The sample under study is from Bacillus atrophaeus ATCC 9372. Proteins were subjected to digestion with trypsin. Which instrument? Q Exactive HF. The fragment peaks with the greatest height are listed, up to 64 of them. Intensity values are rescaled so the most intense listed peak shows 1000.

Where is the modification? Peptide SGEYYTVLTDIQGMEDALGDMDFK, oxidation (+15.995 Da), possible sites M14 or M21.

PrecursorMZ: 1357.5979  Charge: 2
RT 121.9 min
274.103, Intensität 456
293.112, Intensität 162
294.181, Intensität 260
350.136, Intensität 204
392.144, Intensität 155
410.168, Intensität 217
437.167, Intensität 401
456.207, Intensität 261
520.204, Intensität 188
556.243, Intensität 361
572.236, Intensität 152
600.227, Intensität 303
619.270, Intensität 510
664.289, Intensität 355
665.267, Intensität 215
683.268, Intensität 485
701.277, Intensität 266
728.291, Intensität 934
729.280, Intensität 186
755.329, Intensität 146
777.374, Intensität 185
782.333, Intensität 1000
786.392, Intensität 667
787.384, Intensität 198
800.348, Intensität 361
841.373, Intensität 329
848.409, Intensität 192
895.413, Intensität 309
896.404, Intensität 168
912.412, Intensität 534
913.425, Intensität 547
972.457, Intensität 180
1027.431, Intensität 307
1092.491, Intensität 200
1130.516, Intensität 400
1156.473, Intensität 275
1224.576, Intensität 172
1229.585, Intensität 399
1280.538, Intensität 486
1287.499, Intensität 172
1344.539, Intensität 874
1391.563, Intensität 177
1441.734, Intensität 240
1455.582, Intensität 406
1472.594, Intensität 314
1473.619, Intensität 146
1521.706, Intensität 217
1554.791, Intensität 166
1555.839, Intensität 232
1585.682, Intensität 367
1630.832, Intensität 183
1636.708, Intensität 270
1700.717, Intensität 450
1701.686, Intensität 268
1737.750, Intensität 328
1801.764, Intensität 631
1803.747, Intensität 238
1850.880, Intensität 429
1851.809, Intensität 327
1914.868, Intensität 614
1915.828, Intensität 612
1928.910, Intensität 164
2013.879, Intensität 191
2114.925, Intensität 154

The ion evidence from y4 at 556.243, y7 at 841.373 and y8 at 912.412 matches a modified M21 and not a modification on M14. The site turns out to be M21: SGEYYTVLTDIQGMEDALGDM(+15.99)DFK.

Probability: 0.99
Assigned peaks: 294.181: y2, 556.243: y4, 728.291: y6, 841.373: y7, 912.412: y8, 1027.431: y9, 1156.473: y10, 1287.499: y11, 1344.539: y12, 1472.594: y13, 1585.682: y14, 1700.717: y15, 1801.764: y16, 1914.868: y17, 2013.879: y18, 2114.925: y19, 274.103: b3, 437.167: b4, 600.227: b5, 701.277: b6, 800.348: b7, 913.425: b8, 664.289: y6-CH4SO, 777.374: y7-CH4SO, 848.409: y8-CH4SO, 1280.538: y12-CH4SO, 1455.582: y13-NH3, 1636.708: y15-CH4SO, 1737.750: y16-CH4SO, 1130.516: y20-H2O 2+, 683.268: b6-H2O, 782.333: b7-H2O, 895.413: b8-H2O, 1224.576: b11-H2O, 572.236: a5, 293.112: EY internal, 350.136: GEY internal